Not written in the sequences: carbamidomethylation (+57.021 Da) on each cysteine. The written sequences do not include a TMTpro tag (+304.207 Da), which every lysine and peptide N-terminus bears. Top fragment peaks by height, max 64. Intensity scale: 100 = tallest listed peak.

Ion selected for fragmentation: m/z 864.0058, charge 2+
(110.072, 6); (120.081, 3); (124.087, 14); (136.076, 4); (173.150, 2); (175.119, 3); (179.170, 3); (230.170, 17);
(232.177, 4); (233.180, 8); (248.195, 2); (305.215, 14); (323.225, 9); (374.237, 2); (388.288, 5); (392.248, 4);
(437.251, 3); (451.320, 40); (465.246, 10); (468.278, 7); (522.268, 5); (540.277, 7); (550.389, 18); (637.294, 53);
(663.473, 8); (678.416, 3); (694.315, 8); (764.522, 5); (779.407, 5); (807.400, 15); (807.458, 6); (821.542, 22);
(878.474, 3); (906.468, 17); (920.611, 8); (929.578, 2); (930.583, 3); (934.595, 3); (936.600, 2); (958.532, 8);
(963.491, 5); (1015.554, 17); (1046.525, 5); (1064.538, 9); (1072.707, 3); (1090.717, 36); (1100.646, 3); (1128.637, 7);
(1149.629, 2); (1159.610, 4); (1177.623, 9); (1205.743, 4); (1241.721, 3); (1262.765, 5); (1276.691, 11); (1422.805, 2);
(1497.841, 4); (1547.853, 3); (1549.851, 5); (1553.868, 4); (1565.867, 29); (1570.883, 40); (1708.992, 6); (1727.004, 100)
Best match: CGN(deam)GIVGTIVK
Chance of being right: 99%
Modifications: deamidation on N3; Elemental formula: C63[13C]14H133N15[15N]4O22S; Precursor error: +1.5 ppm; From protein: PDZ and LIM domain protein 4 (PDLIM4, A0A9F2R0F8); Taxon: Python bivittatus; Order not shown by the fragments: none
Peak identities: 451.32 is y1+, 550.39 is y2+, 663.47 is y3+, 764.52 is y4+, 821.54 is y5+, 920.61 is y6+, 1090.72 is y8+, 1205.74 is y9+, 1262.77 is y10+, 465.25 is b1+, 522.27 is b2+, 637.29 is b3+, 694.32 is b4+, 807.40 is b5+, 906.47 is b6+, 963.49 is b7+, 1064.54 is b8+, 1177.62 is b9+, 1276.69 is b10+, 1072.71 is y8-H2O+, 1046.53 is b8-H2O+, 1159.61 is b9-H2O+, 437.25 is a1+, 779.41 is a5+, 878.47 is a6+, 1149.63 is a9+, 1727.00 is parent+, 305.22 is intact tag

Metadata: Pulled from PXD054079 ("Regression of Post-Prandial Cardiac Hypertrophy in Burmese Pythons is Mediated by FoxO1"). The sample analysed here came from Python bivittatus. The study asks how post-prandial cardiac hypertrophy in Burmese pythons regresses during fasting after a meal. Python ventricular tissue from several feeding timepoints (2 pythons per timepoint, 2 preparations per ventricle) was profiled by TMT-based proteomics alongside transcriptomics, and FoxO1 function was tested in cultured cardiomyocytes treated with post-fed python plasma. Sample details: material: heart ventricle tissue; mixed: pooled feeding timepoints (TMT multiplex). The protease used was trypsin. Instrument = Q Exactive HF-X. Processing: isotope clusters collapsed and converted to charge 1; other peaks left as measured.